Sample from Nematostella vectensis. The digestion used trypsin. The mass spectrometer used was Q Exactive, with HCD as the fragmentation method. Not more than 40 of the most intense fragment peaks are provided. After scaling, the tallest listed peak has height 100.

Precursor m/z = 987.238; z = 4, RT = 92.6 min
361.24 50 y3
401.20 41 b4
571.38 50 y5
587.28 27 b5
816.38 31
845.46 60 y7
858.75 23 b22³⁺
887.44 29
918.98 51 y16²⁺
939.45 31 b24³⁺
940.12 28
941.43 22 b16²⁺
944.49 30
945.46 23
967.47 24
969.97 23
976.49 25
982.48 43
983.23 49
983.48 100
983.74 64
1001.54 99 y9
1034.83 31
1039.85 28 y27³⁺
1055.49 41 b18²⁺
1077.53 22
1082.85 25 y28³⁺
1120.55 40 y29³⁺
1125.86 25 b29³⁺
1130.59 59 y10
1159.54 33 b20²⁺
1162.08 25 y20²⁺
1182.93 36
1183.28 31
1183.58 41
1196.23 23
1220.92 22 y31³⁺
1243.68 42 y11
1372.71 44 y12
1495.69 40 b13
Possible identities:
1. ATLDWLEHNQSAEKEEIDAHQKELEGVC[+57.0215]NPIITK [0.99]
PTMs: carbamidomethylation on C28; Chemical formula: C170H269N47O59S; Calculated mass: 3944.9214 Da; Intensity explained: 57%; Backbone bonds with an ion: 17 of 33; Protein's organism: Nematostella vectensis; Neutral mass: 3944.923 Da; Stretches of unproven order: A1-L3, H8-E13, I17-D18, A19-H20, Q21-K22, G26-V27, C28-N29, P30-I31, I32-K34